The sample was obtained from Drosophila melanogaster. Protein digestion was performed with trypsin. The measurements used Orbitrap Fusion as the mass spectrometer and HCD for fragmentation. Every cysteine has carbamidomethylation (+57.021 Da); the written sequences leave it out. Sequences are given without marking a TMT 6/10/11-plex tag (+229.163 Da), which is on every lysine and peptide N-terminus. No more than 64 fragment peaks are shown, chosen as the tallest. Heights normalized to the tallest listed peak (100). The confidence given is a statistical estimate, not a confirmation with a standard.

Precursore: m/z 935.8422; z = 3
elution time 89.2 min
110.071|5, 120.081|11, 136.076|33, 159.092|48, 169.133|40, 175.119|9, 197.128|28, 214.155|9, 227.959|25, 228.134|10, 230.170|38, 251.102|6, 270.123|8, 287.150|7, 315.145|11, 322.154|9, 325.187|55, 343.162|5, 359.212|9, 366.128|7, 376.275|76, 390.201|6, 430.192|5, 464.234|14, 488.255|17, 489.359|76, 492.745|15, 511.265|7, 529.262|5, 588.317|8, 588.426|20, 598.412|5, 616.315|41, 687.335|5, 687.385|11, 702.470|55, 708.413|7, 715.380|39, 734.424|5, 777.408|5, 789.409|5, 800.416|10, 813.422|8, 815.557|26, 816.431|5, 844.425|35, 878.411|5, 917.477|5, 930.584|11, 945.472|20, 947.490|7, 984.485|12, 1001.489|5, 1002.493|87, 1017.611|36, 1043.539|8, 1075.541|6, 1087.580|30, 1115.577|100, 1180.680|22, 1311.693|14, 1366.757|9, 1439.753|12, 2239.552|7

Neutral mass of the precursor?
Take the m/z, subtract 1.00728, multiply what remains by 3, and you get 2804.505 Da.

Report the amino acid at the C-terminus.
K, lysine.

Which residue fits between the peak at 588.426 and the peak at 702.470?
The match is asparagine (N): gap 114.044, residue mass 114.043.

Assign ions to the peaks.
136.076 is imm(Y), 159.092 is imm(W), 169.133 is PV-CO internal, 197.128 is PV internal, 228.134 is QV internal, 230.170 is cleaved tag, 251.102 is YS internal, 287.150 is QW-CO internal, 315.145 is QW internal, 325.187 is PVQ internal, 343.162 is DIN internal, 359.212 is b(1), 366.128 is YSD internal, 376.275 is y(1), 430.192 is SDIN internal, 488.255 is b(2), 489.359 is y(2), 511.265 is PVQW internal, 588.317 is a(3), 588.426 is y(3), 616.315 is b(3), 687.385 is a(4), 702.470 is y(4), 715.380 is b(4), 815.557 is y(5), 816.431 is a(5), 844.425 is b(5), 917.477 is a(6), 930.584 is y(6), 945.472 is b(6), 984.485 is b(7)-H2O, 1002.493 is b(7), 1017.611 is y(7), 1087.580 is a(8), 1115.577 is b(8), 1180.680 is y(8), 1311.693 is b(10), 1366.757 is y(9), 1439.753 is b(11)

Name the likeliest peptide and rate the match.
EEQVETGLPVQWYSDINVIK (prob. 99%)